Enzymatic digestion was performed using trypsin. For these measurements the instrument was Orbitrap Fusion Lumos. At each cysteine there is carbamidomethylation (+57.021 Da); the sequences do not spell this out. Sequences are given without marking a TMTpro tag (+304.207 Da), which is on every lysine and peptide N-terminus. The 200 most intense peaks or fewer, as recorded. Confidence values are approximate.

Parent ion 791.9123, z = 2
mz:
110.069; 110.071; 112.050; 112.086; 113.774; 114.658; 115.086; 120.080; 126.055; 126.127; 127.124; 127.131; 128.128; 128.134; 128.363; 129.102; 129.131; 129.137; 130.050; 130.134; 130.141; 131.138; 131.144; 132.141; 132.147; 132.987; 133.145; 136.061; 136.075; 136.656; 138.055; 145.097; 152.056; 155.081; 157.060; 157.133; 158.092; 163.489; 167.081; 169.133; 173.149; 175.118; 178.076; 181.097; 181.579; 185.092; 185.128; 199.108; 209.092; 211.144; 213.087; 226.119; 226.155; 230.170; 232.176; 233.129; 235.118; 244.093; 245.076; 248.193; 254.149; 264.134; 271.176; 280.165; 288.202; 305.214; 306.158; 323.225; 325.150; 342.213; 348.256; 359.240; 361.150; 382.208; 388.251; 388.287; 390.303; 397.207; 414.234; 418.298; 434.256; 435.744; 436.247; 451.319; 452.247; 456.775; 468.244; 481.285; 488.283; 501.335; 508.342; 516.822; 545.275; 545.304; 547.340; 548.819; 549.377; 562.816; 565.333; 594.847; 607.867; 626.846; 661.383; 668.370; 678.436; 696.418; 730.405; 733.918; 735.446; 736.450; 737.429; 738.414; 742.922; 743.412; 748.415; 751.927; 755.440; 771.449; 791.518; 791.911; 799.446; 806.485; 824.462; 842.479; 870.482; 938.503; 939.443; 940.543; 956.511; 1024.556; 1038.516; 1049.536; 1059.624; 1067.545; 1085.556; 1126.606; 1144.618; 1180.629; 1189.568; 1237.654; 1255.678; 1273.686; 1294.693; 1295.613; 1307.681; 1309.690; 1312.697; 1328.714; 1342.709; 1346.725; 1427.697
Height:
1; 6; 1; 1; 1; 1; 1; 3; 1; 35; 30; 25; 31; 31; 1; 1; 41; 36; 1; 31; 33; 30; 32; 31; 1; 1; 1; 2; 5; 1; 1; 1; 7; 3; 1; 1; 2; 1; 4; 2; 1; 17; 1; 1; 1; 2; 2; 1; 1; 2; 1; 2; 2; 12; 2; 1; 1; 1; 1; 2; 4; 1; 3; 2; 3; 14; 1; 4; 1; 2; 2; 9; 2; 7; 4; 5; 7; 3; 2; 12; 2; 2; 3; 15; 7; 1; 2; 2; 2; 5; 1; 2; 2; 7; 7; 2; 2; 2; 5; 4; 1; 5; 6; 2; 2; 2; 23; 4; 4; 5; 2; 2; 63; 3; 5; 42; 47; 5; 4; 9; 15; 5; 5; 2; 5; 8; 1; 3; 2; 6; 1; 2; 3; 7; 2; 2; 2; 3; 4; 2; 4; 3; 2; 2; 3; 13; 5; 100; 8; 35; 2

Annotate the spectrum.
742.922 (precursor-H3PO4 2+), 755.440 (y7), 129.131 (tag reporter), 129.137 (tag reporter), 126.127 (tag reporter), 130.141 (tag reporter), 131.144 (tag reporter), 128.134 (tag reporter), 132.141 (tag reporter), 130.134 (tag reporter), 128.128 (tag reporter), 127.124 (tag reporter), 131.138 (tag reporter), 127.131 (tag reporter), 730.405 (b4-H3PO4), 175.118 (y1), 305.214 (tag ion), 418.298 (b1), 791.911 (precursor 2+), 359.240 (y3), 938.503 (y9-H3PO4), 1067.545 (y10-H3PO4), 547.340 (b2), 545.304 (y5), 390.303 (a1), 661.383 (b3), 824.462 (y8-H3PO4), 288.202 (y2), 271.176 (y2-NH3), 940.543 (b6-H3PO4), 397.207 (int(PLGE)), 737.429 (y7-H2O), 1126.606 (b8-H3PO4), 738.414 (y7-NH3), 488.283 (y4), 158.092 (y1-NH3), 1295.613 (b9), 342.213 (y3-NH3), 468.244 (int(PLGEA)), 132.147 (tag reporter), 1038.516 (b6), 112.086 (imm R-NH3), 133.145 (tag reporter)

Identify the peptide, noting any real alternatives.
LENS(+79.97)PLGEALR - secure

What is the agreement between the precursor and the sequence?
m/z (calc) = 791.9117; error = +0.8 ppm.

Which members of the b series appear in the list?
b1, b2, b3, b6 and b9.

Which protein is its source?
OCIA domain-containing protein 1 (Ociad1, Q9CRD0), residues 105 to 115.